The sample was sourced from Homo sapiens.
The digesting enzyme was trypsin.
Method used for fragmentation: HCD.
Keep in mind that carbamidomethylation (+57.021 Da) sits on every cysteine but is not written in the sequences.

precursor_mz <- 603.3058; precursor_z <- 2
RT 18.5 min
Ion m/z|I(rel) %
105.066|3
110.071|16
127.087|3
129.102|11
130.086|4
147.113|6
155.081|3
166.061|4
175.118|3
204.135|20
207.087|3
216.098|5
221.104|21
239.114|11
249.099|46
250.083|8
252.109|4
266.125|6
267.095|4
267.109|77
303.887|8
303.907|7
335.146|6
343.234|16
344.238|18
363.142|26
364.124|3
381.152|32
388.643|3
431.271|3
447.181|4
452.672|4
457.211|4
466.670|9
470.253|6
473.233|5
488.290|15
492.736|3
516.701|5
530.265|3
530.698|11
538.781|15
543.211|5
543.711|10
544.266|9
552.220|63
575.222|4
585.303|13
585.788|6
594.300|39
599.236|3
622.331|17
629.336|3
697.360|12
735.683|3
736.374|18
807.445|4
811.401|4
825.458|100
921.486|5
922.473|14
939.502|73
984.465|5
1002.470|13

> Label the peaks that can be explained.
y1 +K 147.113; y2 +G 204.135; y5 +GPD 473.233; y6 +R 629.336; y8 +PV 825.458; y9 +N 939.502; y9 2+ 470.253; y10 2+ +H 538.781; b2 +EH 267.109; b3 +N 381.152; b9 1002.470; y1-H2O 129.102; y1-NH3 130.086; y8-H2O 807.445; y9-H2O 921.486; y9-NH3 922.473; y10-NH3 2+ 530.265; b2-H2O 249.099; b3-H2O 363.142; b3-NH3 364.124; b9-H2O 984.465; b9-H2O 2+ 492.736; a2 239.114; prec-H2O 2+ 594.300; internal GP-CO 127.087; internal GP 155.081; internal HN 252.109; internal PVRGPD 622.331; Imm-H 110.071

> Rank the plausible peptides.
EHNPVRGPDGK - 99%